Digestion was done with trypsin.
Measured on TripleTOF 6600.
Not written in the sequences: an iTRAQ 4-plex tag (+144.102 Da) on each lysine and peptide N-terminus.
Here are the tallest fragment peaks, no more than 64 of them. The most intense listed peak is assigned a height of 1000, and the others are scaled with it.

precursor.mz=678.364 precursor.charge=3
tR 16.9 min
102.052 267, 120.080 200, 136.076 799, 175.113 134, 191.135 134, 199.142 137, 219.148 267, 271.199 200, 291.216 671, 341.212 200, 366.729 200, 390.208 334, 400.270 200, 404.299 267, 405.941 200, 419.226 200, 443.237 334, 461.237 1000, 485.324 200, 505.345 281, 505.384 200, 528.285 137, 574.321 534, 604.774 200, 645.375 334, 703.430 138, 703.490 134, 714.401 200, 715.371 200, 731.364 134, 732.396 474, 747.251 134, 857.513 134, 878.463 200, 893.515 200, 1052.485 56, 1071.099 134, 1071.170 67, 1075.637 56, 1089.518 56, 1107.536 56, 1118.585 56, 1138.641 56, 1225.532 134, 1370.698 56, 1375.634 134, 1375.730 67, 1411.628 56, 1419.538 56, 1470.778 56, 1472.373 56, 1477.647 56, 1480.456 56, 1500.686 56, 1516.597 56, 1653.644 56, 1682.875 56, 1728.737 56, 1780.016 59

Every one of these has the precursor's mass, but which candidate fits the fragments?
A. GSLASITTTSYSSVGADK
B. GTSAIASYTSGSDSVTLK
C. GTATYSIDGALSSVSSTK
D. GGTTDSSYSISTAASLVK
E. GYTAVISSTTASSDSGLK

B
Matched b and y ions by option: 1 for A, 10 for B, 1 for C, 3 for D and 4 for E.

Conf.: almost certain
Explained peaks: b4 (461.237) | Imm-Y (136.076) | y1 (291.216) | b5 (574.321) | b7 (732.396) | b3 (390.208) | b4-H2O (443.237) | b6 (645.375) | y3 (505.345) | y2 (404.299) | b7-H2O (714.401) | y7 (893.515) | y10 (1138.641) | y12-H2O (1370.698) | b14-H2O (1411.628)